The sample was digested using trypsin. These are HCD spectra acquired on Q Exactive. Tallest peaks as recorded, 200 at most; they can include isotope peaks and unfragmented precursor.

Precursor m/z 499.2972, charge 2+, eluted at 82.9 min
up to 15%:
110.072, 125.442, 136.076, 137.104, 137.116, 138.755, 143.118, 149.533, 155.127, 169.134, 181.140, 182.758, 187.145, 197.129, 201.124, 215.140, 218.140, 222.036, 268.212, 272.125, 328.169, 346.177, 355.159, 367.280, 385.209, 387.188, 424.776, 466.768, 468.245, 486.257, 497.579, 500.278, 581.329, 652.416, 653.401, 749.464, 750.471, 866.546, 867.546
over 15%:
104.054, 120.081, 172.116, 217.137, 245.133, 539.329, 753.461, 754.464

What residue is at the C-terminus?
Lysine, i.e. K.

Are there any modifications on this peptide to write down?
Yes. Modification list: a heavy SILAC label on K9.

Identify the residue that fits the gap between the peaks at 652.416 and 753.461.
The spacing comes out at 101.045. That corresponds to threonine (T), residue mass 101.048.

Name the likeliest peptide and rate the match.
MLTIGDVIK[+8.0142], 0.99

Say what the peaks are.
155.127 y1 +K[+8.0142]
268.212 y2 +I
367.280 y3 +V
539.329 y5 +GD
652.416 y6 +I
753.461 y7 +T
866.546 y8 +L
245.133 b2 +ML
346.177 b3 +T
137.116 y1-H2O
328.169 b3-H2O
217.137 a2
187.145 int LT-CO
197.129 int LT-H2O
215.140 int LT
272.125 int GDV
385.209 int IGDV
387.188 int TIGD
104.054 M immonium
218.140 a2 isotope
754.464 y7 isotope
867.546 y8 isotope

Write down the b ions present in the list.
b2 and b3.

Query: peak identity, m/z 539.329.
m/z 539.329 corresponds to y5, i.e. the last 5 residues (GDVIK), charge 1+.

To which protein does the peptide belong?
Elongator complex protein 3 (ELP3, Q9H9T3), residues 16 to 24.

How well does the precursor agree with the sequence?
From the calculated m/z, 499.2957, an error of +2.9 ppm follows.